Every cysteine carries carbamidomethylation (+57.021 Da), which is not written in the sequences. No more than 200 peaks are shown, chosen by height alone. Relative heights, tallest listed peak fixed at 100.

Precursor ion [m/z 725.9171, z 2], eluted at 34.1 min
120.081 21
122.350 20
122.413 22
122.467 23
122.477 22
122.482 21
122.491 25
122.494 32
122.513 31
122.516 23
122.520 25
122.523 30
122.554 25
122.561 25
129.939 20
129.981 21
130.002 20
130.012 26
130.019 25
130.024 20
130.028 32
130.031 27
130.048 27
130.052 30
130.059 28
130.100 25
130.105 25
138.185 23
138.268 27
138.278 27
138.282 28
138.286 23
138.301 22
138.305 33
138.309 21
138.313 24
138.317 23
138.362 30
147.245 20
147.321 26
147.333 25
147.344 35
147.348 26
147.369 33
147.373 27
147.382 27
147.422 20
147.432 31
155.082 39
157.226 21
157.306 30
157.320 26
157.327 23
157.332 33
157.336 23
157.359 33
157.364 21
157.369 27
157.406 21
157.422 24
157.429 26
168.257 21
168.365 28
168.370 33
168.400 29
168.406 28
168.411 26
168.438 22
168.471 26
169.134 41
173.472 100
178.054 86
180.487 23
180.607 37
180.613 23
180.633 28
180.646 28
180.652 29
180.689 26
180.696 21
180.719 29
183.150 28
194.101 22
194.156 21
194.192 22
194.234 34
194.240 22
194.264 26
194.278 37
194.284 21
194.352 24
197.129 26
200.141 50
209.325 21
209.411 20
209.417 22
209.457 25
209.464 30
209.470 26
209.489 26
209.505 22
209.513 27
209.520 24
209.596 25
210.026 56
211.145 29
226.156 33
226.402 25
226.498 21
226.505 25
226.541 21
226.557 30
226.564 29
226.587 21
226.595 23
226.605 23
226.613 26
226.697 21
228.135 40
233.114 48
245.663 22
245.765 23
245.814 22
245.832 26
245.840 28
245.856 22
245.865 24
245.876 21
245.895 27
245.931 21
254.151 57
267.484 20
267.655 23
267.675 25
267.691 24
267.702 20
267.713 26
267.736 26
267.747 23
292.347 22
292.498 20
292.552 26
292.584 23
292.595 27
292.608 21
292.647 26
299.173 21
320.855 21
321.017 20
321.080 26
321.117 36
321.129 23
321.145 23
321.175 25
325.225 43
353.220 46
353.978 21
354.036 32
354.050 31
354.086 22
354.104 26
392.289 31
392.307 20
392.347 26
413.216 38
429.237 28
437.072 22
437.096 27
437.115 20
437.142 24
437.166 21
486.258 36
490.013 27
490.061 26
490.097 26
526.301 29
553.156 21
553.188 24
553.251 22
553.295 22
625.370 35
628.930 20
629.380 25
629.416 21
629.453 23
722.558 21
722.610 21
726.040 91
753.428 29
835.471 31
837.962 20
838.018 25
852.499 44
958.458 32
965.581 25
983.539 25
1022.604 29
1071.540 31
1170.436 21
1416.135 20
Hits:
#1 NIGQIVQVIGPVVD	fairly high
Calculated monoisotopic mass: 1449.8191 Da
Share of listed intensity explained: 8%
Bonds covered: 9 of 13
From protein: ATP synthase subunit beta (atpD, Q1Q3H0)
Precursor neutral mass: 1449.820 Da
Specificity: one end was not made by the enzyme
Annotation:
200.141 a2
228.135 b2
233.114 y2
413.216 b4
429.237 y4
486.258 y5
526.301 b5
625.370 b6
753.428 b7
835.471 b8-NH3
852.499 b8
965.581 b9
1022.604 b10

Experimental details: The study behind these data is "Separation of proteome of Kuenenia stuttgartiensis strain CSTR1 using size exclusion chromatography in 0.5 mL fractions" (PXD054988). Taxonomy: Candidatus Kuenenia stuttgartensis. Cell extract of the anammox bacterium Kuenenia stuttgartiensis strain CSTR1 was separated by size exclusion chromatography into 0.5 mL fractions. Each fraction and the crude extract were analysed by shotgun proteomics to map protein elution profiles. Conditions of this sample: run type: fraction series; strain: CSTR1; material: cell extract; extract: size exclusion fraction F4 (0.5 mL); fraction: F4. Digestion protease: trypsin. Instrument: Orbitrap Fusion (fragmentation by HCD).